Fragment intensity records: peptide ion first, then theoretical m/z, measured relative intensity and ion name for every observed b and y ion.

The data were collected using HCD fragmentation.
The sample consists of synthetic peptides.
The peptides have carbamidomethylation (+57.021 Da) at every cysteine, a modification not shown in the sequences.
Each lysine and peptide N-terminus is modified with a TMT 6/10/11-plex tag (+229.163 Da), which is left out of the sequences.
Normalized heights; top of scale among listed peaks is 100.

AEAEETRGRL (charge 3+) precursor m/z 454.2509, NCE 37
```
132.102 = 3 <y1>
251.166 = 2 <y4 2+>
288.203 = 2 <y2>
301.207 = 23 <b1>
301.690 = 100 <y5 2+>
345.224 = 27 <y3>
366.212 = 23 <y6 2+>
430.250 = 88 <b2>
466.251 = 17 <y8 2+>
501.287 = 76 <b3>
508.764 = 5 <b7 2+>
530.773 = 8 <y9 2+>
630.330 = 69 <b4>
759.372 = 39 <b5>
```

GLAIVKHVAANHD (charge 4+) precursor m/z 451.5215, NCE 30
```
134.045 = 3 <y1>
271.104 = 10 <y2>
382.178 = 10 <y7 2+>
385.147 = 3 <y3>
393.266 = 33 <b7 3+>
400.276 = 5 <b2>
426.288 = 13 <b8 3+>
449.967 = 12 <b9 3+>
456.184 = 6 <y4>
471.313 = 25 <b3>
473.646 = 8 <b10 3+>
511.661 = 27 <b11 3+>
520.865 = 100 <b6 2+>
527.221 = 32 <y5>
560.807 = 7 <y8 2+>
584.397 = 22 <b4>
589.395 = 25 <b7 2+>
626.289 = 10 <y6>
763.348 = 5 <y7>
```

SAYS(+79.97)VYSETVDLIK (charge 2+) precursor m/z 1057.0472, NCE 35
```
317.202 = 36 <b1>
376.276 = 100 <y1>
388.239 = 42 <b2>
489.360 = 31 <y2>
551.303 = 36 <b3>
602.444 = 85 <y3>
717.471 = 33 <y4>
816.539 = 9 <y5>
917.587 = 14 <y6>
1046.630 = 6 <y7>
1133.661 = 19 <y8>
1296.725 = 21 <y9>
1395.793 = 7 <y10>
```

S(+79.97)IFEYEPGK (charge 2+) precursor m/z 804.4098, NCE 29
```
376.276 = 12 <y1>
397.169 = 27 <b1>
433.297 = 4 <y2>
510.253 = 3 <b2>
530.350 = 100 <y3>
657.321 = 11 <b3>
659.393 = 19 <y4>
786.364 = 21 <b4>
822.456 = 31 <y5>
949.427 = 11 <b5>
951.498 = 15 <y6>
1078.470 = 24 <b6>
1098.567 = 19 <y7>
1211.651 = 12 <y8>
```

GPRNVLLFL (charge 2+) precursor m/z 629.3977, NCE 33
```
132.102 = 4 <y1>
279.170 = 37 <y2>
287.192 = 3 <b1>
327.698 = 5 <b4 2+>
377.232 = 8 <b5 2+>
392.254 = 1 <y3>
433.774 = 38 <b6 2+>
490.316 = 100 <b7 2+>
540.346 = 2 <b3>
563.850 = 95 <b8 2+>
753.457 = 3 <b5>
866.541 = 14 <b6>
971.604 = 2 <y8>
979.625 = 27 <b7>
1126.693 = 3 <b8>
```

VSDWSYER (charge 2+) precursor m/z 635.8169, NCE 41
```
175.119 = 100 <y1>
304.162 = 7 <y2>
329.239 = 22 <b1>
416.271 = 10 <b2>
467.225 = 7 <y3>
531.298 = 92 <b3>
554.257 = 6 <y4>
717.377 = 21 <b4>
740.336 = 82 <y5>
804.409 = 33 <b5>
855.363 = 4 <y6>
942.395 = 17 <y7>
967.472 = 6 <b6>
```

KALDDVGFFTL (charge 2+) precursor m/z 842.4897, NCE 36
```
132.102 = 3 <y1>
233.150 = 16 <y2>
501.305 = 91 <b5 2+>
550.839 = 18 <b6 2+>
579.350 = 100 <b7 2+>
587.428 = 7 <b1>
652.884 = 45 <b8 2+>
658.465 = 3 <b2>
726.419 = 9 <b9 2+>
771.549 = 2 <b3>
776.942 = 2 <b10 2+>
886.576 = 6 <b4>
1001.603 = 15 <b5>
1100.672 = 3 <b6>
1157.693 = 10 <b7>
1304.761 = 5 <b8>
```

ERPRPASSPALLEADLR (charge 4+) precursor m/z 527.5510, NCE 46
```
175.119 = 29 <y1>
258.161 = 2 <b2 2+>
288.203 = 100 <y2>
341.868 = 2 <b7 3+>
359.213 = 4 <b1>
370.879 = 4 <b8 3+>
384.738 = 3 <b4 2+>
403.230 = 8 <y3>
426.909 = 2 <b10 3+>
433.264 = 1 <b5 2+>
468.782 = 2 <b6 2+>
474.267 = 10 <y4>
512.298 = 4 <b7 2+>
515.314 = 3 <b2>
555.815 = 8 <b8 2+>
603.310 = 16 <y5>
604.341 = 16 <b9 2+>
639.859 = 16 <b10 2+>
696.401 = 2 <b11 2+>
716.394 = 9 <y6>
829.478 = 2 <y7>
```